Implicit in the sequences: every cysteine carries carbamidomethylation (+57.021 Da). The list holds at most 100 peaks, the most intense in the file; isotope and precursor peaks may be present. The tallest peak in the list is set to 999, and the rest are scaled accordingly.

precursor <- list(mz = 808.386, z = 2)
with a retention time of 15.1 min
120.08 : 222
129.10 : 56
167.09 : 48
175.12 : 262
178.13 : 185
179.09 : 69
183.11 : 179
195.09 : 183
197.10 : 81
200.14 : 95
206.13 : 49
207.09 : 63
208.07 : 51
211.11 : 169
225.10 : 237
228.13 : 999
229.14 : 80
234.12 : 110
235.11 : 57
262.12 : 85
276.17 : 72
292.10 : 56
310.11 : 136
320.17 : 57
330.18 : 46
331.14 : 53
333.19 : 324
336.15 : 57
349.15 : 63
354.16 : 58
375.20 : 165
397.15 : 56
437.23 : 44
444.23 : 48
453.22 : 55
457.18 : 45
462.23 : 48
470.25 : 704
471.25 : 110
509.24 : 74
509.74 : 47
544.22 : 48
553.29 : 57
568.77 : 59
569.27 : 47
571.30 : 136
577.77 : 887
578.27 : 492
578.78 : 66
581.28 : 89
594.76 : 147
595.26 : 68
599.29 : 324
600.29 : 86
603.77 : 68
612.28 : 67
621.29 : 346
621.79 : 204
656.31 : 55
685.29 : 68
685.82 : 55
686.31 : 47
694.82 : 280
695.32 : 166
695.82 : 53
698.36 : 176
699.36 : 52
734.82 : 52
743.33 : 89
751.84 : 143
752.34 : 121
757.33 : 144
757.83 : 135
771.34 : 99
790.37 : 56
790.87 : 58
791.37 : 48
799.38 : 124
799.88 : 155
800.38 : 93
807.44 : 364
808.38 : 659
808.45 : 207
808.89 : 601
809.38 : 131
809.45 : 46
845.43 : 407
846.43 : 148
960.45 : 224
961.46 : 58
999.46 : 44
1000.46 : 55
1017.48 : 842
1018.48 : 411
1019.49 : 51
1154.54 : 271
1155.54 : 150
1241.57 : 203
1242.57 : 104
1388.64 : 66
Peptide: LNFSHGDFVEHGTR - secure, 99%
Monoisotopic mass: 1614.7539 Da | Backbone bonds with an ion: 13 of 13 | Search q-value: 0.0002 | From protein: Pyruvate kinase (pykF, A0A289G957) | Residues: 33-46 | Species: Vibrio anguillarum | Neutral mass: 1614.757 Da | Order not fixed by the main ion series: none
Fragment matches:
228.13 b2
577.77 y10++
1017.48 b9
470.25 y4
808.38 prec++
808.89 prec++ 13C
578.27 y10++ 13C
1018.48 b9 13C
845.43 y7
621.29 y11++
599.29 b5
333.19 y3
694.82 y12++
1154.54 y10
175.12 y1
225.10 SH internal
960.45 y8
120.08 Imm-F
621.79 y11++ 13C
1241.57 y11
195.09 HG internal
698.36 y6
211.11 b2-NH3
695.32 y12++ 13C
375.20 b3
799.88 prec-NH3++
1155.54 y10 13C
846.43 y7 13C
751.84 y13++
571.30 a5
310.11 HGD internal
799.38 prec-H2O++
752.34 y13++ 13C
234.12 NF-CO internal
471.25 y4 13C
1242.57 y11 13C
771.34 b7
200.14 a2
800.38 prec-NH3++ 13C
581.28 b5-H2O
743.33 y13-NH3++
600.29 b5 13C
262.12 NF internal
197.10 SH-CO internal
229.14 b2 13C
509.24 b9++
276.17 y2
612.28 y11-H2O++
1388.64 y12
578.78 y10++ 13C2
349.15 NFS internal
207.09 SH-H2O internal
568.77 y10-H2O++
961.46 y8 13C
235.11 FS internal
397.15 SHGD internal
656.31 b6
1000.46 b9-NH3
685.82 y12-H2O++
453.22 y4-NH3
695.82 y12++ 13C2
331.14 NFS-H2O internal
699.36 y6 13C
1019.49 b9 13C2
167.09 HG-CO internal
462.23 b4
444.23 b4-H2O
569.27 y10-H2O++ 13C
509.74 b9++ 13C
457.18 HGDF internal
999.46 b9-H2O

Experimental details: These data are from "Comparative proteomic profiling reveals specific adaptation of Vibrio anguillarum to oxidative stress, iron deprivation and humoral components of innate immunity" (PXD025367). Sample from Vibrio anguillarum. Digested with trypsin. Instrument used: Q Exactive. Fragmentation used: HCD.